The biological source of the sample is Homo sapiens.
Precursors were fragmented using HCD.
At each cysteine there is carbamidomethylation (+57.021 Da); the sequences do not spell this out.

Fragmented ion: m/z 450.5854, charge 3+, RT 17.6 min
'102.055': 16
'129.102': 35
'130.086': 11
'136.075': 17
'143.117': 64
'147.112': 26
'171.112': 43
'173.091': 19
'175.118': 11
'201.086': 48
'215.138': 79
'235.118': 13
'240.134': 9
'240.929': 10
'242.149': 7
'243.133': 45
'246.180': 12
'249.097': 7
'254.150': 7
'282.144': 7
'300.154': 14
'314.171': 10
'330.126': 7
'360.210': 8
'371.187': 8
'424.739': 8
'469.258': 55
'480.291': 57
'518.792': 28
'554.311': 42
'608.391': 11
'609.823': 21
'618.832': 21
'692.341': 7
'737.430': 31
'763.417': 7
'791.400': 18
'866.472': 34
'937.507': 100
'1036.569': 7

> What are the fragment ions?
* 147.112 = y1
* 246.180 = y2
* 480.291 = y4
* 608.391 = y5
* 737.430 = y6
* 866.472 = y7
* 937.507 = y8
* 469.258 = y8++
* 1036.569 = y9
* 518.792 = y9++
* 554.311 = y10++
* 618.832 = y11++
* 243.133 = b2
* 314.171 = b3
* 129.102 = y1-H2O
* 130.086 = y1-NH3
* 360.210 = y6-H2O++
* 424.739 = y7-H2O++
* 609.823 = y11-H2O++
* 215.138 = a2
* 143.117 = internal AV-CO
* 171.112 = internal AV
* 173.091 = internal EA-CO
* 201.086 = internal EA
* 235.118 = internal PH
* 242.149 = internal AVA
* 282.144 = internal EAV-H2O
* 300.154 = internal EAV
* 102.055 = immonium E

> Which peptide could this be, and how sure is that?
LEAVAEEKPHVK (confidence 99%)

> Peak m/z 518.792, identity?
The peak at m/z 518.792 comes from y9++, that is, the last 9 residues (VAEEKPHVK), charge 2+.

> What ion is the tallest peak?
That peak, m/z 937.507, is y8: the last 8 residues (AEEKPHVK), charge 1+.

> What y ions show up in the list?
y1, y2, y4, y5, y6, y7, y8, y9, y10 and y11.

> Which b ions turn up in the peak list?
b2 and b3.